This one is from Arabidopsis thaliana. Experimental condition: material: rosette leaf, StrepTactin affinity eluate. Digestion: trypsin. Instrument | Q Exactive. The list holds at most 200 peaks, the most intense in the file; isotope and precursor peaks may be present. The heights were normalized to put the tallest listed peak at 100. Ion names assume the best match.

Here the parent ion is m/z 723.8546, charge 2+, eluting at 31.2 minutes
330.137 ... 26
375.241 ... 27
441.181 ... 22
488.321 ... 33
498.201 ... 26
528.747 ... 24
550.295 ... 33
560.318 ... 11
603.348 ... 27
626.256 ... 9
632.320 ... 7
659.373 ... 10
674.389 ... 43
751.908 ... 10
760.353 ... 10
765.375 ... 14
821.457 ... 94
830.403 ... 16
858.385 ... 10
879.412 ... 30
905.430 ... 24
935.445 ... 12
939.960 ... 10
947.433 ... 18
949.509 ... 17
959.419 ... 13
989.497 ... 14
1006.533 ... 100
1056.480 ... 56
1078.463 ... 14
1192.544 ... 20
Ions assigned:
375.241 → y3
488.321 → y4
603.348 → y5
674.389 → y6
821.457 → y7
949.509 → y8
1006.533 → y9
441.181 → b5
498.201 → b6
626.256 → b7
989.497 → y9-17
Interpretation: [Gln->pyro-Glu]-QSGGQGQFADITVR (prob. 99%)
PTMs: cyclisation to pyroglutamate on the N-terminus
Molecular formula: C61H95N19O22
Calculated mass: 1445.6899 Da
Cleavages seen: 7 of 13
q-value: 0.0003